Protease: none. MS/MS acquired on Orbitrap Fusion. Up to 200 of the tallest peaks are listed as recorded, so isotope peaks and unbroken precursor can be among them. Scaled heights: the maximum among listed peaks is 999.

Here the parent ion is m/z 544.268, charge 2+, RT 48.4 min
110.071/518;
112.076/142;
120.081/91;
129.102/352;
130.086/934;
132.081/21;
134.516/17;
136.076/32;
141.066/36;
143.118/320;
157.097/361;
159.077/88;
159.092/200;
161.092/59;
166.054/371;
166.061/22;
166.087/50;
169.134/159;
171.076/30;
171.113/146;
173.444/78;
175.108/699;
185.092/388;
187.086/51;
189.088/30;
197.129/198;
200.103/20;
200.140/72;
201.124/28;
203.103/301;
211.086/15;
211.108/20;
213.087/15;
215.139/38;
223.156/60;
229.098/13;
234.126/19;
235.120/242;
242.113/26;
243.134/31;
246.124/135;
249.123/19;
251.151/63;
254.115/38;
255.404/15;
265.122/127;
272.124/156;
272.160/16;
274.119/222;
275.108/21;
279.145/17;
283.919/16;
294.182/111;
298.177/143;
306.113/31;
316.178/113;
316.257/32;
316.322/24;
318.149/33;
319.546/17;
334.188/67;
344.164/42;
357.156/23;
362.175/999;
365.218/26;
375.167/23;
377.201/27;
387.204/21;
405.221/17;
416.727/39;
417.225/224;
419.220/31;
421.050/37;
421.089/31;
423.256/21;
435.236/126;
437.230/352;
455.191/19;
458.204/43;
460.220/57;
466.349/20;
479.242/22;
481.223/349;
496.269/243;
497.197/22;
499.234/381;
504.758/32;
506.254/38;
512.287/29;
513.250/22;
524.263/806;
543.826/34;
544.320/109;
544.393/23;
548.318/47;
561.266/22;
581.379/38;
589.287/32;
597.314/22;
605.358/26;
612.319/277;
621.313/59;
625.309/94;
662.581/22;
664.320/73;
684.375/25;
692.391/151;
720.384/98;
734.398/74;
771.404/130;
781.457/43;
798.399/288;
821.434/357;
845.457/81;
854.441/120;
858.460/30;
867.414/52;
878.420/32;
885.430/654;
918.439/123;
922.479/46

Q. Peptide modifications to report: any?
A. Yes (oxidation on M9).

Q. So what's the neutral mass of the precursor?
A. Using (m/z − 1.00728) × 2, the mass is 1086.521 Da.

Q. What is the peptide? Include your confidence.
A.
1. TTSWIHPVM[Oxidation] [99%]

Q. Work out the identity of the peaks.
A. 166.054 y1, 265.122 y2, 362.175 y3, 499.234 y4, 612.319 y5, 798.399 y6, 885.430 y7, 203.103 b2, 922.479 b8, 201.124 y2-CH4SO, 298.177 y3-CH4SO, 344.164 y3-H2O, 435.236 y4-CH4SO, 481.223 y4-H2O, 548.318 y5-CH4SO, 734.398 y6-CH4SO, 821.434 y7-CH4SO, 867.414 y7-H2O, 185.092 b2-H2O, 272.124 b3-H2O, 458.204 b4-H2O, 175.108 a2, 334.188 int. HPV, 357.156 int. TSW-H2O, 375.167 int. TSW, 387.204 int. SWI, 437.230 int. WIH, 524.263 int. SWIH, 110.071 immonium H, 159.092 immonium W

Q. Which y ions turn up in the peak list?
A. y1, y2, y3, y4, y5, y6 and y7.